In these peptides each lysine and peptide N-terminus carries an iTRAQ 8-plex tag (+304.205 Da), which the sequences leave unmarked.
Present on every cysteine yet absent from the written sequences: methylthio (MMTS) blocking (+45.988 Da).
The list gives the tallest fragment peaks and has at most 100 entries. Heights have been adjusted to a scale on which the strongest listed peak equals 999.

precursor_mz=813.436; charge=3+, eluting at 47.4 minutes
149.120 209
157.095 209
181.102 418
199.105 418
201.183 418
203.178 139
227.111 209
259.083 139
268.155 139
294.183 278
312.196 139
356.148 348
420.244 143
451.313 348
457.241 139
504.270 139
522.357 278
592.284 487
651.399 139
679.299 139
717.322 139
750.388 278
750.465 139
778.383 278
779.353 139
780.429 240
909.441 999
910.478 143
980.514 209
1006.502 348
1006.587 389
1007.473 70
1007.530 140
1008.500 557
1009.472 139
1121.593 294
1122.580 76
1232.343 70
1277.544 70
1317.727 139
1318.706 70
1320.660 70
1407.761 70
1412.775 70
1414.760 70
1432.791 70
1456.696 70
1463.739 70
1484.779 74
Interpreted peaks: b6 (909.441), b7 (1008.500), b3 (592.284), internal PEE (356.148), y1 (451.313), b8 (1121.593), y2 (522.357), b5 (778.383), y4 (780.429), b1 (420.244), y3 (651.399), y9 (1317.727), y10-H2O (1412.775), b11-H2O (1414.760), b11 (1432.791)
Candidate: DGDSVMVLPTIPEEEAK (very high)
Elemental formula: C92[13C]14H176N24[15N]2O36S; Intensity explained: 43%; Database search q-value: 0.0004; Neutral mass: 2437.286 Da; Order not fixed by the main ion series: G2-D3, S4-V5, P9-I11, P12-E13

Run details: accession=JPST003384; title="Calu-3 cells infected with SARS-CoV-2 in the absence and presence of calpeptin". This one is from Homo sapiens. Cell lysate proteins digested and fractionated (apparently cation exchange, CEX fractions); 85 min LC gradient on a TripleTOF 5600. Cleaved with trypsin. Mass spectrometer used: TripleTOF 5600.